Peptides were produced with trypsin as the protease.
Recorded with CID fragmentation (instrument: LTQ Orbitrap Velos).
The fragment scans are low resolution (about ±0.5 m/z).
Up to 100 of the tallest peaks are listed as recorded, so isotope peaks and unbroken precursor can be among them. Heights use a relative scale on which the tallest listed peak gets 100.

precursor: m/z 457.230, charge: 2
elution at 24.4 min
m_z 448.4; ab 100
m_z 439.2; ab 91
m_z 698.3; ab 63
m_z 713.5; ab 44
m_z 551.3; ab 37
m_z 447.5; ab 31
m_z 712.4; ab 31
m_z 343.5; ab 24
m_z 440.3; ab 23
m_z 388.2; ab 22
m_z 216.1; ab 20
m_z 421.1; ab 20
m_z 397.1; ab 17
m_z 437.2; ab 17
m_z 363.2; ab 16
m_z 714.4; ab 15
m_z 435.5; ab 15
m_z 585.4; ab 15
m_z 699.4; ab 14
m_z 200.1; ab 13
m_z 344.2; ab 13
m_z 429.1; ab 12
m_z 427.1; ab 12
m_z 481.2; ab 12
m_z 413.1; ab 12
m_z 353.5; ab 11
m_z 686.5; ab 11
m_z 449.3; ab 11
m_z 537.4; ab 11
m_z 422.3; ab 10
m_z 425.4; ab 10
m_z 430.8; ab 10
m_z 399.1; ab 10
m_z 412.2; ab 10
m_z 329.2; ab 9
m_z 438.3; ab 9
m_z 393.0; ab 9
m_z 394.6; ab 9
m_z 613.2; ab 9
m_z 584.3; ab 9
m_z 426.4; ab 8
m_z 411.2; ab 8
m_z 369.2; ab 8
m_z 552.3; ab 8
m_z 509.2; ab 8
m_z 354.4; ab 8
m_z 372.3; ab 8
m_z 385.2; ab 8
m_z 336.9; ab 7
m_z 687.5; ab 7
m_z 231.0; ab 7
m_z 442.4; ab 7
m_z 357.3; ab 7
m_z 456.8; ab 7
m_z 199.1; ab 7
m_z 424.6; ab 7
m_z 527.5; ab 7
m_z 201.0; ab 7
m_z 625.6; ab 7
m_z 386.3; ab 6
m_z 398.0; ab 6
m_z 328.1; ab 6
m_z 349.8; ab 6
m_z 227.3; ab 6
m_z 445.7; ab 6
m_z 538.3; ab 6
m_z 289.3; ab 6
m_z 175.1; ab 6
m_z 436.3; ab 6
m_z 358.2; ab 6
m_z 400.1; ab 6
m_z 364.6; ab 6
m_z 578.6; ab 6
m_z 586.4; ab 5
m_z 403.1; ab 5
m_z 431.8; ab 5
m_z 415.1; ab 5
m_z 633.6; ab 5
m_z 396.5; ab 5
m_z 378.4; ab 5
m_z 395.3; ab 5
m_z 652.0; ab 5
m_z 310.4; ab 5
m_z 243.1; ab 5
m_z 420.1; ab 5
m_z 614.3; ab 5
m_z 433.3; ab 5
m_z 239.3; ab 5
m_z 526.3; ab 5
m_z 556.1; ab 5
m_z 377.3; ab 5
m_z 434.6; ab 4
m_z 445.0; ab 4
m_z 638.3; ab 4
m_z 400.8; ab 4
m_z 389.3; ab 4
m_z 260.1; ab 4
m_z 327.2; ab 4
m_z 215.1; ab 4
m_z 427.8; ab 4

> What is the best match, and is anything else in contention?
{"TNFYVNR": "highly likely"}

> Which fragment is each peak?
175.1 -> y1, 199.1 -> b2-NH3, 216.1 -> b2, 363.2 -> b3, 388.2 -> y3, 389.3 -> y3 13C, 448.4 -> p-H2O(2+), 509.2 -> b4-NH3, 551.3 -> y4, 552.3 -> y4 13C, 698.3 -> y5, 699.4 -> y5 13C